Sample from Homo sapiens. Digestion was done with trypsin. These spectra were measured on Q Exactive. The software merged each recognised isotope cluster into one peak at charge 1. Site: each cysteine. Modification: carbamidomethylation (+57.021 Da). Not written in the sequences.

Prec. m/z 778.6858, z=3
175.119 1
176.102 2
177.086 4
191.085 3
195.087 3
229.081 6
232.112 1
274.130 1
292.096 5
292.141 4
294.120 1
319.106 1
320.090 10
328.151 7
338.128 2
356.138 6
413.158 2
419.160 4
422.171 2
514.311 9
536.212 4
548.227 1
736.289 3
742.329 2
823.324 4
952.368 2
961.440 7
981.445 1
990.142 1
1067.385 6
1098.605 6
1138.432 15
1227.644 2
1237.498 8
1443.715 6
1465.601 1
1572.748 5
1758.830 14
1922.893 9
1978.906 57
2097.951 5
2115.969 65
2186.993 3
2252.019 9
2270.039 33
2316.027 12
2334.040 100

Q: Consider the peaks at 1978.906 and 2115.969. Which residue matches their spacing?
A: Delta = 137.063; match: histidine (H) (residue mass 137.059).

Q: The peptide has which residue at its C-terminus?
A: That is arginine (R).

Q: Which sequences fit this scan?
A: M(+15.99)AHGYGEESEEERGLEPGKGR 98%

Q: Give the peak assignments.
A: 175.119 is y1+, 514.311 is y5+, 1098.605 is y10+, 1227.644 is y11+, 1443.715 is y13+, 1572.748 is y14+, 1758.830 is y16+, 961.440 is y17++, 1978.906 is y18+, 2115.969 is y19+, 2186.993 is y20+, 356.138 is b3+, 413.158 is b4+, 981.445 is y18-NH3++, 2097.951 is y19-H2O+, 292.141 is b3-CH4SO+, 338.128 is b3-H2O+, 191.085 is a2+, 2334.040 is parent+, 195.087 is int HG

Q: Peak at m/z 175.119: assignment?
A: The ion observed at m/z 175.119 is y1+. It represents the last residue (R), charge 1+.

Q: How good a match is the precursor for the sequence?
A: The calculated m/z comes out at 778.6854, for an error of +0.6 ppm.

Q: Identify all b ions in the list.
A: b3 and b4.